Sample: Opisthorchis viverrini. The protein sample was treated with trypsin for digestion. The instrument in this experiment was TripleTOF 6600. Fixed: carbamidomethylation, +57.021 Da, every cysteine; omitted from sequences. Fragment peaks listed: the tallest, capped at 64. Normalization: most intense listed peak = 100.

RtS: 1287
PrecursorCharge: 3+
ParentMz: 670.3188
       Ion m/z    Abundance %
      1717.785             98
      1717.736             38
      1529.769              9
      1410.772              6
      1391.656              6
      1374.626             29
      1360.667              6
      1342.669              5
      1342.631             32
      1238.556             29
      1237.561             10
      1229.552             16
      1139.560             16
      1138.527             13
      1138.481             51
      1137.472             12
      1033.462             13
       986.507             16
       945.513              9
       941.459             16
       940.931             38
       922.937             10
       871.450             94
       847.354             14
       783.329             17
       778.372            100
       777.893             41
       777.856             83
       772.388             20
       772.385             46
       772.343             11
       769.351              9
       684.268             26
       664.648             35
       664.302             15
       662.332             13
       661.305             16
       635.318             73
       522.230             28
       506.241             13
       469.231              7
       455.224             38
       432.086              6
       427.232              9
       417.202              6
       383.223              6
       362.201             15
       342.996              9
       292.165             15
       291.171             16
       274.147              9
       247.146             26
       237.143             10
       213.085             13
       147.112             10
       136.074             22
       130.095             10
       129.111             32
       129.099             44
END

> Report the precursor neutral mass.
It comes to 2007.935 Da, via (m/z − 1.00728) × 3.

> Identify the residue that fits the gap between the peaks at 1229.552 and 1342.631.
Between the peaks lies a gap of 113.079, matching leucine or isoleucine (L/I), for which the residue mass is 113.084.

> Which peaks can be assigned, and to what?
147.112: y1 +K
291.171: y3 +GS
362.201: y4 +A
522.230: y5 +C
635.318: y6 +I
772.385: y7 +H
871.450: y8 +V
1229.552: y11 +NED
1342.631: y12 +L
777.856: y14(2+) +PD
1717.785: y15 +Y
940.931: y16(2+) +Y
292.165: b2 +KY
455.224: b3 +Y
1138.527: b9
1237.561: b10 +V
1374.626: b11 +H
129.099: y1-H2O
769.351: y14-NH3(2+)
274.147: b2-H2O
922.937: b16-H2O(2+)
427.232: a3
664.302: precursor-H2O(3+)
664.648: precursor-NH3(3+)
213.085: internal PD
136.074: Imm-Y

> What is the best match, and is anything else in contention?
KYYPDLNEDVHICAGSK
Chance of being right: 99%

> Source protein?
Trypsin (X801_04015, A0A1S8X055), residues 489 to 505 (not unique: other genes encoding it, 1).

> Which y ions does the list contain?
y1, y3, y4, y5, y6, y7, y8, y11, y12, y14, y15 and y16.

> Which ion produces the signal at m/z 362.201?
m/z 362.201, ion y4, the last 4 residues (AGSK), charge 1+.

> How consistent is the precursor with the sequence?
Since the calculated m/z is 670.3193, the error works out to -0.7 ppm.